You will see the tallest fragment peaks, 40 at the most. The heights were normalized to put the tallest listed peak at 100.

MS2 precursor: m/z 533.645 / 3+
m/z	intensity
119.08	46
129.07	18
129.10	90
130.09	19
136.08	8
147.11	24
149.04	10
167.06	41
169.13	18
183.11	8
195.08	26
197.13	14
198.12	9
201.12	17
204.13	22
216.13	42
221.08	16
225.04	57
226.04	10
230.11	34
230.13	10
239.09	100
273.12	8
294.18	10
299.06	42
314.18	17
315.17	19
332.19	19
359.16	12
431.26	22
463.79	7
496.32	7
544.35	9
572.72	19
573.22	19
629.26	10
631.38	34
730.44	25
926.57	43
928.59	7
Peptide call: TQEVSKPVVSLVQGK (confident)
PTMs: none; Molecular formula: C70H123N19O23; Monoisotopic mass: 1597.9039 Da; Cleavages seen: 10 of 14; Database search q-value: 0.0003; From protein: Caprin-2 (Caprin2, Q05A80)
Peak annotations: 129.10 y1-H2O, 926.57 y9, 216.13 y4++, 230.11 b2, 631.38 y6, 730.44 y7, 147.11 y1, 431.26 y4, 204.13 y2, 332.19 y3, 315.17 y3-NH3, 130.09 y1-NH3, 314.18 y3-H2O, 359.16 b3, 544.35 y5, 496.32 internal PVVSL, 463.79 y9++

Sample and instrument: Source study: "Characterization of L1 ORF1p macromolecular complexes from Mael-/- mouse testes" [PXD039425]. Species sampled: Mus musculus. The sample: strain: C57BL/6; material: testis extract; genotype: Mael knockout; time: 3 months of age; treatment: anti-ORF1p immunoprecipitation; rnase treatment: none. Proteolysis was carried out with trypsin. Fragment spectra were generated by HCD and measured on Q Exactive.